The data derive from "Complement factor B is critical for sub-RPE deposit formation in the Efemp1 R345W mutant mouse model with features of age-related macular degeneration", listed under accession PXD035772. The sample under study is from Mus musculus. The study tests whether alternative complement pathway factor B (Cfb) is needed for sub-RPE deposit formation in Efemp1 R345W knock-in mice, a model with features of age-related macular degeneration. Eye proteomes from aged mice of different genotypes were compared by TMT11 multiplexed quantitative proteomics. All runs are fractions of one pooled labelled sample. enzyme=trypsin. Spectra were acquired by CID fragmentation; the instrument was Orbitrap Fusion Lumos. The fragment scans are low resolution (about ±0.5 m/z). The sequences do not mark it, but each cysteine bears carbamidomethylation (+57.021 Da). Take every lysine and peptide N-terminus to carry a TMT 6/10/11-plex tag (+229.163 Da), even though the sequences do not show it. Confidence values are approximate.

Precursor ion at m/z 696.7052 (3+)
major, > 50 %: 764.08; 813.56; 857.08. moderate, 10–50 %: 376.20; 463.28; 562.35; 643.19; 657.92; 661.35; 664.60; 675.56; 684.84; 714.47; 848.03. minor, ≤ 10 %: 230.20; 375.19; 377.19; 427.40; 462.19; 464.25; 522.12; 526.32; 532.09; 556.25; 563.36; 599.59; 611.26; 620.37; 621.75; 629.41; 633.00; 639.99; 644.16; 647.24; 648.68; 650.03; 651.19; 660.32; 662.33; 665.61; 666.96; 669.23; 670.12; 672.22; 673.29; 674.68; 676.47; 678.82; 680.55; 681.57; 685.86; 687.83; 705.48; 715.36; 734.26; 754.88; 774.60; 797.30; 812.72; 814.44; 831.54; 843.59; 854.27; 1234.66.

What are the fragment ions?
376.20 y_1 +K | 463.28 y_2 +S | 562.35 y_3 +V | 661.35 y_4 +V | 774.60 y_5 +L | 831.54 y_6 +G | 1234.66 y_10 | 629.41 b_10²⁺ | 657.92 b_11²⁺ +G | 714.47 b_12²⁺ +L | 764.08 b_13²⁺ +V | 813.56 b_14²⁺ +V | 857.08 b_15²⁺ +S | 556.25 b_9-H2O²⁺ | 848.03 b_15-H2O²⁺ | 377.19 y_1 isotope | 464.25 y_2 isotope | 662.33 y_4 isotope

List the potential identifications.
- ADFSGM[Oxidation]SSTQGLVVSK - 99%